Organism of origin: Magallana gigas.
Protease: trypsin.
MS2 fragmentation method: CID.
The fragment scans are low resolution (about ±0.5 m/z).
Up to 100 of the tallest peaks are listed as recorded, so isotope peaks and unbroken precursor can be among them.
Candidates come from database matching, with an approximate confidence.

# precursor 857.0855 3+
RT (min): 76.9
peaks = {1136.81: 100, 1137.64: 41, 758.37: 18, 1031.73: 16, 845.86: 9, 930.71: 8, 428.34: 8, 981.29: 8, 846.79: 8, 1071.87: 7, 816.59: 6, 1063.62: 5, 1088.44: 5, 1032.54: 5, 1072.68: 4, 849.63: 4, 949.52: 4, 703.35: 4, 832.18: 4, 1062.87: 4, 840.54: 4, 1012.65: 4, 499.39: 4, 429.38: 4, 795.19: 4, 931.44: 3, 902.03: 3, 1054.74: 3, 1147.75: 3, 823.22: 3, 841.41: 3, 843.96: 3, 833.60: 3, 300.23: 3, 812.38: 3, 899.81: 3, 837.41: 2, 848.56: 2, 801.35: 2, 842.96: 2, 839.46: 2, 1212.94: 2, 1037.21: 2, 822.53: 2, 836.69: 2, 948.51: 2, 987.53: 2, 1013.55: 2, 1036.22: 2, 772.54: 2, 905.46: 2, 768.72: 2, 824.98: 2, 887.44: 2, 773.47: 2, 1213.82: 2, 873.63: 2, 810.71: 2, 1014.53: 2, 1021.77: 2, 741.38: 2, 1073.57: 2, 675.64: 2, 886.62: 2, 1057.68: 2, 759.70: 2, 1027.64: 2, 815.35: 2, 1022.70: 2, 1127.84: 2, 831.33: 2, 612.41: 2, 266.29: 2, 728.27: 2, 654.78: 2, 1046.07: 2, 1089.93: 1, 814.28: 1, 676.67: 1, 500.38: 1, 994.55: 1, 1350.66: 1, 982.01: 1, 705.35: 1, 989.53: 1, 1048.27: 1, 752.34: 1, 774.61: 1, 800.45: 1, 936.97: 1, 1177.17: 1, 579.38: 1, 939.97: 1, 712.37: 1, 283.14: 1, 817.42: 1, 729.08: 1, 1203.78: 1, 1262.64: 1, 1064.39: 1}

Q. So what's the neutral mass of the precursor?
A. Neutral mass = 3 × (m/z − 1.00728) = 2568.235 Da.

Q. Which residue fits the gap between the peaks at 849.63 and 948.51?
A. Measured gap 98.88 versus residue mass 99.07: a match to valine (V).

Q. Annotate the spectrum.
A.
m/z 428.34: y4
m/z 499.39: y5
m/z 772.54: y7
m/z 987.53: y9
m/z 849.63: b7
m/z 948.51: b8
m/z 1036.22: b18²⁺
m/z 930.71: b8-H2O
m/z 500.38: y5 iso1

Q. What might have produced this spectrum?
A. YSKDQNIVSNASC(+71.04)TTNC(+57.02)LAPLAK
Certainty: 90%

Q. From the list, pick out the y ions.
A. y4, y5, y7 and y9.

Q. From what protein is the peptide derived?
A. Glyceraldehyde-3-phosphate dehydrogenase (CGI_10010974, K1Q350), residues 138 to 160 (other genes whose proteins hold it: 4).

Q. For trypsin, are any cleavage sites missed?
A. 1 left uncut: after K3.

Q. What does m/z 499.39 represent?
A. Ion y5 is the peak at m/z 499.39: the last 5 residues (APLAK), charge 1+.